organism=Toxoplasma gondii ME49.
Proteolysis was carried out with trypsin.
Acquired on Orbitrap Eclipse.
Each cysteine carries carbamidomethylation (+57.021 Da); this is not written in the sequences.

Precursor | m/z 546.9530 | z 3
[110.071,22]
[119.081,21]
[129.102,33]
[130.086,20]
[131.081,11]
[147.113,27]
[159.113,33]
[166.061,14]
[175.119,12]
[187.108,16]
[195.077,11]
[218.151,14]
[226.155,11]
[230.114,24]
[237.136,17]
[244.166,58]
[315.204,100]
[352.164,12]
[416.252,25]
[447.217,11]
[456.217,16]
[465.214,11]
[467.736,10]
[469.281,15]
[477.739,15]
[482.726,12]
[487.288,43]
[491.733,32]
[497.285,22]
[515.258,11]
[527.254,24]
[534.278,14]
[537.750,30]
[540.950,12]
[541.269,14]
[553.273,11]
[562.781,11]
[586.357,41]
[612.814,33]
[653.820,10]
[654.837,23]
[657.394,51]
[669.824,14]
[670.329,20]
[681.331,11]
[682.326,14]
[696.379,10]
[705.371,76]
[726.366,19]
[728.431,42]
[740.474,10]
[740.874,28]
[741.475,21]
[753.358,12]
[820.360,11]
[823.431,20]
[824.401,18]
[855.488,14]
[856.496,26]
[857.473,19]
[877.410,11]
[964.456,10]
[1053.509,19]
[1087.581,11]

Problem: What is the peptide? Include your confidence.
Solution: TQGKHETEAAVATPAK (confident, 99%)

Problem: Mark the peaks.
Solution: 110.071 = immonium H, 129.102 = y1-H2O, 130.086 = y1-NH3, 147.113 = y1, 218.151 = y2, 230.114 = b2, 315.204 = y3, 416.252 = y4, 447.217 = b8-H2O^2+, 456.217 = b8^2+, 469.281 = y5-H2O, 482.726 = b9-H2O^2+, 487.288 = y5, 491.733 = b9^2+, 527.254 = b10^2+, 534.278 = b5-H2O, 540.950 = prec-H2O^3+, 541.269 = prec-NH3^3+, 586.357 = y6, 612.814 = y12^2+, 653.820 = b13-H2O^2+, 657.394 = y7, 681.331 = b6, 696.379 = y14-H2O^2+, 705.371 = y14^2+, 728.431 = y8, 857.473 = y9, 964.456 = b9-H2O, 1053.509 = b10, 1087.581 = y11

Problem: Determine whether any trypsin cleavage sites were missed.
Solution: 1 found, after K4.

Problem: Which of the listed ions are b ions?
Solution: b2, b6, b8, b9 and b10.

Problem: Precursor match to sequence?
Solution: Compared with the calculated m/z (546.9530), the error amounts to -0.1 ppm.